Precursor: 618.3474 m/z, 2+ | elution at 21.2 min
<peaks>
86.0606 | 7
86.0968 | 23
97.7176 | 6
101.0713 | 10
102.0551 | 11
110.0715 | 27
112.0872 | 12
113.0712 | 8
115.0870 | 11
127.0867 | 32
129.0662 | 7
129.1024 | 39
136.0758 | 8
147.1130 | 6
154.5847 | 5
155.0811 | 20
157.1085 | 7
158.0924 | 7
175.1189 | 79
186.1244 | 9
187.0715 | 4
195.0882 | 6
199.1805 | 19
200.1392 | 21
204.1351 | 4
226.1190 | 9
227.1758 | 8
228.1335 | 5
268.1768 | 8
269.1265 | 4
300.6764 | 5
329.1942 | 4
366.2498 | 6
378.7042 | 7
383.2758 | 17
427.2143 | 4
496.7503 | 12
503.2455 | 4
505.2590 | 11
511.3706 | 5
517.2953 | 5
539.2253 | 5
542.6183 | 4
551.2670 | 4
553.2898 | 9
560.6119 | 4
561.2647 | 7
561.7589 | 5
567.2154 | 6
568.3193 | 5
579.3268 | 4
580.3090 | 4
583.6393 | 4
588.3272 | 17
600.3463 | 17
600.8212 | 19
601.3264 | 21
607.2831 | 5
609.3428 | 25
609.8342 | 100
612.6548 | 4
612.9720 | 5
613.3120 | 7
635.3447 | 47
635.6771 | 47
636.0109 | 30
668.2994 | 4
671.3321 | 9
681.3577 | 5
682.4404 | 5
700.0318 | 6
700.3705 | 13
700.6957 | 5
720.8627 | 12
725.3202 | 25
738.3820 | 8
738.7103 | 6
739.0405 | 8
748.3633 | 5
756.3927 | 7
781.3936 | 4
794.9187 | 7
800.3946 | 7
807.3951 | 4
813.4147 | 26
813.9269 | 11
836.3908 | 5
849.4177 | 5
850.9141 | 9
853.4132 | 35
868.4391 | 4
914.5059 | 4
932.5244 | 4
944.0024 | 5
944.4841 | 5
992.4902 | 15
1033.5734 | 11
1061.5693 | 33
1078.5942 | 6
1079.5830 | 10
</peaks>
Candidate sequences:
#1 LLRKGNYSER (0.99)
Theoretical neutral mass: 1234.6782 Da | Mass error: +1.6 ppm | Cleavages seen: 7 of 9 | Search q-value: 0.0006 | Neutral mass: 1234.680 Da | Residues whose order the peaks leave open: Y7-S8
Assigned peaks:
y1 +R	175.1189
y5	668.2994
y6 +G	725.3202
y7 +K	853.4132
y7 2+	427.2143
y8 2+ +R	505.2590
b2 +LL	227.1758
b3 +R	383.2758
b4 +K	511.3706
b6 +GN	682.4404
b8 +YS	932.5244
b9 +E	1061.5693
y1-H2O	157.1085
y1-NH3	158.0924
y7-NH3	836.3908
y8-NH3	992.4902
y8-NH3 2+	496.7503
y9-NH3 2+	553.2898
b3-NH3	366.2498
b8-H2O	914.5059
a2	199.1805
a9	1033.5734
precursor-H2O 2+	609.3428
precursor-NH3 2+	609.8342
Imm-L/I	86.0968
Imm-E	102.0551
Imm-R-NH3	112.0872
Imm-Y	136.0758

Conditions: The sample material stems from Homo sapiens. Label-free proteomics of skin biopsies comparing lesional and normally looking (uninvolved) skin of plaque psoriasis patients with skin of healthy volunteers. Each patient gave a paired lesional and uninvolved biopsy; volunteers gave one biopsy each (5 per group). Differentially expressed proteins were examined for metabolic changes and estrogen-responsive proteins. Sample conditions: material: healthy skin; clinical group: healthy volunteer. The digesting enzyme was trypsin. How were the spectra acquired? On Q Exactive, using HCD.